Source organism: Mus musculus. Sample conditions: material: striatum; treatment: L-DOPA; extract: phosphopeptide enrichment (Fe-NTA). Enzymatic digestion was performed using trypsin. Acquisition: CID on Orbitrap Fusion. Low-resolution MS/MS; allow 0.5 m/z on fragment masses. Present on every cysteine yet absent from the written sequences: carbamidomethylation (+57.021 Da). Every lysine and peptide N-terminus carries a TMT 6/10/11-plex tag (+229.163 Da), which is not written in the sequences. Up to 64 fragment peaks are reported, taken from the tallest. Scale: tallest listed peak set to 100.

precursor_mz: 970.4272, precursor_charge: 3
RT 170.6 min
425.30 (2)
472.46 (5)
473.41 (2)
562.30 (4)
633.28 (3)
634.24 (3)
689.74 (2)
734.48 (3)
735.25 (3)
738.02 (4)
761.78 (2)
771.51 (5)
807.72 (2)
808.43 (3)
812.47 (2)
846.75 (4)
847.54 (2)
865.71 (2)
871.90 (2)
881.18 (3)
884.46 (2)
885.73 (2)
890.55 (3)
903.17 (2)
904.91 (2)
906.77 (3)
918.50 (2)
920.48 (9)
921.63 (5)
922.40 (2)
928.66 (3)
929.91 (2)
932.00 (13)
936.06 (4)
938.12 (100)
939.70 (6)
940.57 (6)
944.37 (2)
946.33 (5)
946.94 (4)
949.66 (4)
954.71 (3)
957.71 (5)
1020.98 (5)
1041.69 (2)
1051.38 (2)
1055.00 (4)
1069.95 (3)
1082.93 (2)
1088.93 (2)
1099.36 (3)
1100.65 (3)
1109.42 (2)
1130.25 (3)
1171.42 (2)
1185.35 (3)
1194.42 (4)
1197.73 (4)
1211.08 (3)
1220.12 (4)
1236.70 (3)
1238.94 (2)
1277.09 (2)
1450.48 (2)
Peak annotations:
y3 425.30
y4 562.30
y6 734.48
y7 920.48
y17²⁺ 1069.95
b2 472.46
b5 771.51
y17-H3PO4²⁺ 1020.98
b9-H3PO4 1197.73
b19-H3PO4²⁺ 1194.42
parent-H3PO4³⁺ 938.12
y7 isotope 921.63
Rank 1: LEPSDLS[Phospho]EDSEYDSIWTAHSYR, 85%; alternatively LEPSDLSEDS[Phospho]EYDSIWTAHSYR, 10%
Elemental formula: C121[13C]4H183N29[15N]O48P; Theoretical neutral mass: 2908.2643 Da; Explained intensity: 48%; Cleavages seen: 6 of 21; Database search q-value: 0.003; From protein: Rho guanine nucleotide exchange factor 7 (Arhgef7, Q9ES28); Measured neutral mass: 2908.260 Da